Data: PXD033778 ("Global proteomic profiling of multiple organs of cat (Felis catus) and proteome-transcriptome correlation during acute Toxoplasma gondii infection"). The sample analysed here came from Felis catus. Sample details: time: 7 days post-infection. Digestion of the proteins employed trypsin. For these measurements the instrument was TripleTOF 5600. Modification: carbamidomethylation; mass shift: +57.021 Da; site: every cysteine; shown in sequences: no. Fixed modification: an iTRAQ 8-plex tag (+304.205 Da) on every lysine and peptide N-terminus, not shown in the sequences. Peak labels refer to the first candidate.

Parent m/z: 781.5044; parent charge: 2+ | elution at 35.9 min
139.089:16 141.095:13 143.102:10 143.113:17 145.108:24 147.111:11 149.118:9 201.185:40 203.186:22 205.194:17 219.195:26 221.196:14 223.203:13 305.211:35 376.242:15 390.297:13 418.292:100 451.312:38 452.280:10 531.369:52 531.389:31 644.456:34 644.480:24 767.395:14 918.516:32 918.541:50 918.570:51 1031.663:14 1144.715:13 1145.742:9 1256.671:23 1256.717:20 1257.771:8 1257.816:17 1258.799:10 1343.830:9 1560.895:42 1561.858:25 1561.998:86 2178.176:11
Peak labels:
| m/z | ion |
|---|---|
| 451.312 | y1 +K |
| 918.570 | y5 |
| 1144.715 | y7 +II |
| 418.292 | b1 +I |
| 531.389 | b2 +I |
| 644.456 | b3 +I |
| 390.297 | a1 |
| 1561.998 | p |
| 305.211 | whole tag |
Peptide call: IIIPEIQK
Conf.: likely